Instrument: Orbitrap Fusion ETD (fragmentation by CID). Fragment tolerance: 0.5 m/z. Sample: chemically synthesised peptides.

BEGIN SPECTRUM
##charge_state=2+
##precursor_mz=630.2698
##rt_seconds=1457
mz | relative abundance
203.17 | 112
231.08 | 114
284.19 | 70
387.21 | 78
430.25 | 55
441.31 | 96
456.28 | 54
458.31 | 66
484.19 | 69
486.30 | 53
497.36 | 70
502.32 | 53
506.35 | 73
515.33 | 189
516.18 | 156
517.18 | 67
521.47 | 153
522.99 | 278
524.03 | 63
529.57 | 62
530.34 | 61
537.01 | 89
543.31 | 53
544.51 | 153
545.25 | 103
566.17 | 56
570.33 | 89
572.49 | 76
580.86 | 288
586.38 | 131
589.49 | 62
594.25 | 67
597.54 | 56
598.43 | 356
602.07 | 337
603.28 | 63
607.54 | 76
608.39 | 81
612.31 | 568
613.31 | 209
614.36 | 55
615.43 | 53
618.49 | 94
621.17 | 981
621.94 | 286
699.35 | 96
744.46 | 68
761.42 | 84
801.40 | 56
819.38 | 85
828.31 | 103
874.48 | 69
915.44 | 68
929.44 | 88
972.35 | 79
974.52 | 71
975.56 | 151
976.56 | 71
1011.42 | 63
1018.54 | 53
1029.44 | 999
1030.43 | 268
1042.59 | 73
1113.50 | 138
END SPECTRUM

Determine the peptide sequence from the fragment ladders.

At charge 2+, a precursor m/z of 630.2698 gives a neutral mass of 1258.525 Da.

Beginning at water plus a proton (19.018), read the y ions from the C-terminus:
y 441.31: +422.29 = a stretch that the mass alone does not identify
y 570.33: +129.02 = E
y 699.35: +129.02 = E
y 828.31: +128.96 = E
y 915.44: +87.13 = S
y 972.35: +56.91 = G
y 1029.44: +57.09 = G
Subtract the last y ion from the whole peptide (MH+): 230.09 = a mass that would fit D + D, or E + T, or M + V

b series (read from the N-terminus; start 1.007, a proton):
b2 231.08: +230.07 = a mass that would fit D + D, or E + T, or M + V
b 819.38: +588.30 = a stretch that the mass alone does not identify
b 1113.50: +294.12 = a mass that would fit F + F, or F + M(+15.99), or M + Y, or M(+15.99) + M(+15.99)
End of the b ladder to MH+ - H2O: 128.02 = K/Q

Combined: <gap 230.07>GGSEEE<gap 294.12>(K/Q). These steps give only the mass of each gap.

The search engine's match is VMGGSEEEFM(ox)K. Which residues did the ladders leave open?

VM weighs 230.109, for the gap of 230.07.
FM(ox) weighs 294.104, for the gap of 294.12.
Peptide mass: 1258.521 Da (calculated).

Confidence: confident, 99%
Fragment ions: {"1029.44": "y9", "621.17": "p-H2O 2+", "580.86": "y10 2+", "1030.43": "y9 isotope", "515.33": "y9 2+", "1113.50": "b10", "231.08": "b2", "203.17": "a2", "828.31": "y6", "699.35": "y5", "441.31": "y3", "570.33": "y4", "819.38": "b8", "972.35": "y8", "915.44": "y7", "458.31": "y7 2+", "1011.42": "y9-H2O", "801.40": "b8-H2O", "543.31": "b6-H2O"}